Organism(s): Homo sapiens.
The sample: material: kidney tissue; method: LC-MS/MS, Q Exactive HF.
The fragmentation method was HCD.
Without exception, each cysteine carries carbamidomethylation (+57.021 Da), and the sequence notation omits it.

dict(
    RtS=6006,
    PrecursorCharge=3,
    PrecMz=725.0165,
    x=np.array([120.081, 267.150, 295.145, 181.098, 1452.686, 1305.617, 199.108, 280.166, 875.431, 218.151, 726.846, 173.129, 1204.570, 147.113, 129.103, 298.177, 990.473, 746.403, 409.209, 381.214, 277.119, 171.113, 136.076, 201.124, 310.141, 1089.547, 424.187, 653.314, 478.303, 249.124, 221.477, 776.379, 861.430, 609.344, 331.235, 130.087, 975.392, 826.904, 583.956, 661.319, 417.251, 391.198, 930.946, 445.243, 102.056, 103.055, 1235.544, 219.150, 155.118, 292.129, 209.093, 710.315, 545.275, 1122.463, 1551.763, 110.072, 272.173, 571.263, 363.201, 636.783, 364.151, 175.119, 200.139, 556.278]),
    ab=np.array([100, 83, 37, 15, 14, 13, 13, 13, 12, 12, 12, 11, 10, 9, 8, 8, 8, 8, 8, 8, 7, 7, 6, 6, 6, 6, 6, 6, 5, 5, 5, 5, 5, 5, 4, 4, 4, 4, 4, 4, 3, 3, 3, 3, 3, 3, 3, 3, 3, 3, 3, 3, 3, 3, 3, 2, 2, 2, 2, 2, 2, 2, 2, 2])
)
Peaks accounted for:
147.113 → y1
218.151 → y2
331.235 → y3
478.303 → y4
609.344 → y5
746.403 → y6
861.430 → y7
990.473 → y8
1089.547 → y9
545.275 → y9++
1204.570 → y10
1305.617 → y11
653.314 → y11++
1452.686 → y12
726.846 → y12++
1551.763 → y13
776.379 → y13++
826.904 → y14++
875.431 → y15++
583.956 → y15+++
295.145 → b2
424.187 → b3
129.103 → y1-H2O
130.087 → y1-NH3
200.139 → y2-H2O
201.124 → y2-NH3
930.946 → y16-H2O++
267.150 → a2
171.113 → int(PT-CO)
181.098 → int(PT-H2O)
199.108 → int(PT)
249.124 → int(FT)
277.119 → int(FE)
280.166 → int(PTV-H2O)
298.177 → int(PTV)
364.151 → int(FTD)
445.243 → int(PTVF)
661.319 → int(PTVFTD)
102.056 → immonium E
110.072 → immonium H
120.081 → immonium F
Putative peptide: FFEPTVFTDVEDHMFIAK [99%]
Monoisotopic mass: 2172.0238 Da
Matched intensity: 84%
From protein: Cytosolic 10-formyltetrahydrofolate dehydrogenase (ALDH1L1, O75891)
Protein's organism: Homo sapiens